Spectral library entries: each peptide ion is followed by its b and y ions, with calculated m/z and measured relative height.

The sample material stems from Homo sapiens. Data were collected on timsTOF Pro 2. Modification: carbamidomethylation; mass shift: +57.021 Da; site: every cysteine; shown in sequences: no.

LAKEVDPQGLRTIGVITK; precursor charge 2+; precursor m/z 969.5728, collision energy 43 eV
248.160   1.00 y2
442.266   0.56 b4
656.361   0.43 b6
881.473   0.59 b8
1282.784   0.59 y12

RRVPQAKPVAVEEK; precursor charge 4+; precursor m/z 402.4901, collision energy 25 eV
255.169   0.62 b4 2+
276.155   0.21 y2
319.198   0.73 b5 2+
354.717   0.45 b6 2+
386.216   0.35 y7 2+
405.198   0.61 y3
412.278   0.48 b3
418.764   0.50 b7 2+
467.291   0.61 b8 2+
504.266   0.48 y4
516.825   0.61 b9 2+
552.343   1.00 b10 2+
575.304   0.65 y5
601.878   0.38 b11 2+
666.399   0.47 b12 2+
674.372   0.39 y6
708.426   0.22 b6
771.425   0.39 y7

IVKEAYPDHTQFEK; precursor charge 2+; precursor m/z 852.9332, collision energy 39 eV
541.334   0.67 b5
704.398   1.00 b6
789.389   0.86 y6
904.416   1.00 y7
1001.469   0.85 y8
1492.707   0.35 y12

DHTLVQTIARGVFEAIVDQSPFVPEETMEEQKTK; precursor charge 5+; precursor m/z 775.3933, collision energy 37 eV
347.680   0.41 b6 2+
354.141   0.62 b3
497.747   0.40 y8 2+
566.293   0.96 b5
568.315   0.83 b10 2+
596.825   0.77 b11 2+
633.357   0.45 y5
646.359   0.38 b12 2+
675.316   0.55 y11 2+
694.352   0.40 b6
719.894   0.71 b13 2+
724.851   0.53 y12 2+
762.399   0.47 y6
784.415   1.00 b14 2+
795.400   0.45 b7
798.385   0.76 y13 2+
819.934   0.93 b15 2+
846.911   0.88 y14 2+
876.476   0.32 b16 2+
890.427   0.65 y15 2+
893.440   0.36 y7
926.010   0.37 b17 2+
954.456   0.61 y16 2+
983.523   0.61 b18 2+
1011.970   0.68 y17 2+
1123.530   0.30 y9
1252.573   0.21 y10
1291.712   0.22 b12
1349.625   0.68 y11
1448.694   0.32 y12
1595.762   0.35 y13